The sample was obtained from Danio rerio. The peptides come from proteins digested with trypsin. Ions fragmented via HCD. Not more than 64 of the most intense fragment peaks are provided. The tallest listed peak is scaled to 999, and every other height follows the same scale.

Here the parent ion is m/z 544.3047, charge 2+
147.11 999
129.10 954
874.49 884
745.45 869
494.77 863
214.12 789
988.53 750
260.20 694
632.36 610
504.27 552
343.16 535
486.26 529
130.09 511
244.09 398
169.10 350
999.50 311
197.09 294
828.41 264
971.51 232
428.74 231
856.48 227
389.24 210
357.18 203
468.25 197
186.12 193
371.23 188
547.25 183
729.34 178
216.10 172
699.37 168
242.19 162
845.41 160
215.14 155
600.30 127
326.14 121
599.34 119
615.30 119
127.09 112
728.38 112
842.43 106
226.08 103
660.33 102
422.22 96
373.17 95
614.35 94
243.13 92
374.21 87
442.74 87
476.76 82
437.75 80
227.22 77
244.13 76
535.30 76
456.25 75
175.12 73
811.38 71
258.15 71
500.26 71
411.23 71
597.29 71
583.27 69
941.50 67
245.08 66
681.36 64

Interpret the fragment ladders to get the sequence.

The 2+ precursor at m/z 544.3047 corresponds to a neutral mass of 1086.595 Da.

From the C-terminus, the y series, with water plus one proton (19.018) as its origin:
y1 147.11: +128.09 = K
y2 260.20: +113.09 = L/I
y3 389.24: +129.04 = E
y4 504.27: +115.03 = D
y5 632.36: +128.09 = K
y6 745.45: +113.09 = L/I
y7 874.49: +129.04 = E
y8 988.53: +114.04 = N
Intact peptide (MH+) less the final y ion: 99.07 = V

b series read N-terminus first; origin at a proton (1.007):
b2 214.12: +213.11 = tentatively G + R, or N + V, order unknown
b3 343.16: +129.04 = E
b4 456.25: +113.09 = L/I
b6 699.37: +243.12 = tentatively D + K, or G + W, or R + S, order unknown
b7 828.41: +129.04 = E
b8 941.50: +113.09 = L/I
Between the last b ion and the whole peptide (MH+ - H2O): 128.09 = K

Peptide matched to the spectrum: VNELKDELK, computed mass 1086.592 Da. The masses do not tell L from I, so that choice is not read from the ladders.

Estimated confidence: 99%
Marked peaks:
147.11	y1
260.20	y2
389.24	y3
504.27	y4
632.36	y5
745.45	y6
874.49	y7
437.75	y7^2
988.53	y8
494.77	y8^2
214.12	b2
343.16	b3
456.25	b4
699.37	b6
828.41	b7
941.50	b8
129.10	y1-18
130.09	y1-17
242.19	y2-18
371.23	y3-18
486.26	y4-18
614.35	y5-18
856.48	y7-18
428.74	y7-18^2
971.51	y8-17
197.09	b2-17
326.14	b3-17
681.36	b6-18
811.38	b7-17
186.12	a2
535.30	p-18^2
215.14	int. EL-28
216.10	int. NE-28
226.08	int. NE-18
243.13	int. EL
244.09	int. NE
244.13	int. KD
245.08	int. DE
357.18	int. NEL
373.17	int. KDE